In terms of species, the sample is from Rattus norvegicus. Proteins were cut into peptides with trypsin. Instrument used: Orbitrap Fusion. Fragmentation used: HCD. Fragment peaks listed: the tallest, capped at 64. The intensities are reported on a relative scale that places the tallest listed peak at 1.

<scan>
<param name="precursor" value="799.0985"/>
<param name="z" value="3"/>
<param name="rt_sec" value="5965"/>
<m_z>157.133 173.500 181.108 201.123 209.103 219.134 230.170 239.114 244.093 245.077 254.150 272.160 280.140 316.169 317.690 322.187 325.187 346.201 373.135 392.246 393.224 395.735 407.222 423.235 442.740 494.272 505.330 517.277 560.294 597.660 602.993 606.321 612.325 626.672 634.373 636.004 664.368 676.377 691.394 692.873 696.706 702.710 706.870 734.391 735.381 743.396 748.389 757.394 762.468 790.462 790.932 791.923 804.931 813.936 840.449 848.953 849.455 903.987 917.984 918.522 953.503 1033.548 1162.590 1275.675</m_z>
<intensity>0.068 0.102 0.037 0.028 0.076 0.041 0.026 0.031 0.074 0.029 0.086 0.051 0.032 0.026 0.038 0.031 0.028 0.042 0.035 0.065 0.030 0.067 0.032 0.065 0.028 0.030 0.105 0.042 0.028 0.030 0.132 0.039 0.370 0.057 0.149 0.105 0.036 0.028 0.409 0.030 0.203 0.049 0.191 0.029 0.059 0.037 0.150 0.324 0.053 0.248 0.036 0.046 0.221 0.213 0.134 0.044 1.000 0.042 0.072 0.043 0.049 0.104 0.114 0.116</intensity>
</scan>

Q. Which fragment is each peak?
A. b13^2+ 849.46; b4 691.39; b11^2+ 757.39; b5 790.46; b12-18^2+ 804.93; b12^2+ 813.94; b10^2+ 706.87; b11-18^2+ 748.39; b3 634.37; b13-18^2+ 840.45; b9 1275.68; b8 1162.59; b2 505.33; b7 1033.55; internal-AH 209.10; internal-QD 244.09; b14^2+ 917.98; internal-HTLA 423.24; b1 392.25; a5 762.47; y3-18 272.16; b15^2+ 953.50; b6 918.52; y2 219.13; internal-AH-28 181.11; internal-QDE 373.14; internal-AHA 280.14; internal-HT 239.11; internal-LAH 322.19; internal-LAHA 393.22; internal-DE 245.08; y2-18 201.12

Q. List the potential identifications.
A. (tmtpro)-SLEGVQDELHTLAHALSAIS (very high)

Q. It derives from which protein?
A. Tyrosine 3-monooxygenase (Th, P04177), residues 479 to 498.

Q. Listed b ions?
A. b1, b2, b3, b4, b5, b6, b7, b8, b9, b10, b11, b12, b13, b14 and b15.

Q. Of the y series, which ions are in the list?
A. y2.

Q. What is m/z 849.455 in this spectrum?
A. mz=849.455; ion=b13^2+; description=the first 13 residues (SLEGVQDELHTLA), charge 2+